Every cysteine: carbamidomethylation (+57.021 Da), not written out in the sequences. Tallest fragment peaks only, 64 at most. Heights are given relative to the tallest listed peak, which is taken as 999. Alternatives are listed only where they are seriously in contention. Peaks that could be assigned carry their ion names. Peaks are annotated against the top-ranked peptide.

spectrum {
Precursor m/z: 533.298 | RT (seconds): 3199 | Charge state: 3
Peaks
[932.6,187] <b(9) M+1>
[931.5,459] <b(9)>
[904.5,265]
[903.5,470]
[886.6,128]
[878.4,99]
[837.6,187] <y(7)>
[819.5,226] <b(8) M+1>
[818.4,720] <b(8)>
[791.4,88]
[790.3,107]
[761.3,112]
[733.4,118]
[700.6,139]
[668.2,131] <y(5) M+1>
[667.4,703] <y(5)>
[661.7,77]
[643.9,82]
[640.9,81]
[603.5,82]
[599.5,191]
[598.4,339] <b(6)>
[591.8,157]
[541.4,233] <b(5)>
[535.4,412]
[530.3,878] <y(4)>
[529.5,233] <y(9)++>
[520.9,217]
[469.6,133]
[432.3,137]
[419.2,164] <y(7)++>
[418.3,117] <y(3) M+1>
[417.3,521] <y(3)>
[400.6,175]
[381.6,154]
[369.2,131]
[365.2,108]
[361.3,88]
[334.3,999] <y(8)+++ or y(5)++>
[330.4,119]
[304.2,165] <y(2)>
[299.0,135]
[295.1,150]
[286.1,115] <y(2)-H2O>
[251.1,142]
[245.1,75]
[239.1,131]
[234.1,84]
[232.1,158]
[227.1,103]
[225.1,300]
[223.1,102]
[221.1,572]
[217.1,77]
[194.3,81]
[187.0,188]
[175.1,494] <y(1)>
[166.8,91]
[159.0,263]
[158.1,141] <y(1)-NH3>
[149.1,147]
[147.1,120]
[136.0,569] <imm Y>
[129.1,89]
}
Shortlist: {"RVGLDGYGLHIIER": "99%"}
Molecular formula: C71H116N22O20; Intensity explained: 52%; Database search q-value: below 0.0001; Measured neutral mass: 1596.872 Da

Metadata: Species sampled: Mycolicibacterium smegmatis. The sample: material: whole cells; medium: Middlebrook 7H9; time: mid-exponential phase (OD600 0.8); genotype: nagA deletion mutant. Protein digestion was performed with trypsin. Instrument used: Orbitrap Fusion. The fragment scans are low resolution (about ±0.5 m/z).